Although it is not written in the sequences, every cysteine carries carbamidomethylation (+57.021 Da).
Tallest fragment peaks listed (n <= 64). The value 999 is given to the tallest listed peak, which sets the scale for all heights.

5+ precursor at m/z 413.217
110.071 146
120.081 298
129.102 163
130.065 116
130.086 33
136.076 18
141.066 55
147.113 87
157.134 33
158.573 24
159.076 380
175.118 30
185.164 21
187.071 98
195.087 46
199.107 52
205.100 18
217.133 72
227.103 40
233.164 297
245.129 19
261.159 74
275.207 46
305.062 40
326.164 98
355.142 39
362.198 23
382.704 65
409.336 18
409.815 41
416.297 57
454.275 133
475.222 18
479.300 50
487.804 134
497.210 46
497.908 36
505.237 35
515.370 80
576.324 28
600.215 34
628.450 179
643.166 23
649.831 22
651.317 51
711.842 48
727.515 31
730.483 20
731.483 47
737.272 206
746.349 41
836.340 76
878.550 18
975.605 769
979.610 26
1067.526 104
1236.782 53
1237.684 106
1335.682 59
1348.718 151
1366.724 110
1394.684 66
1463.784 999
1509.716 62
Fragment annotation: 110.07 immonium H | 129.10 y1-H2O+ | 130.09 y1-NH3+ | 147.11 y1+ | 205.10 b3++ | 326.16 b5++ | 382.70 b6++ | 409.82 p-NH3^5 | 454.28 y4+ | 649.83 y12++ | 651.32 b5+ | 711.84 b12++ | 746.35 b13-H2O++ | 1509.72 b13+
ID: HRDLELSGDRGWSVGHLK
Estimated probability: 90%
PTMs: none
Chemical formula: C89H140N30O27
Theoretical neutral mass: 2061.0504 Da
Backbone bonds with an ion: 7 of 17

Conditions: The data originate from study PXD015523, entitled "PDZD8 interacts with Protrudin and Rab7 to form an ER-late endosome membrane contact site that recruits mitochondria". Sample species: Homo sapiens. The sample: strain: HCT116; material: cells; treatment: DSP crosslinking; extract: immunoprecipitation, on-bead tryptic digest. The enzyme used for digestion was trypsin. Data were collected on Q Exactive Plus. Where isotope peaks gave a fragment's charge, it was converted to its singly charged m/z.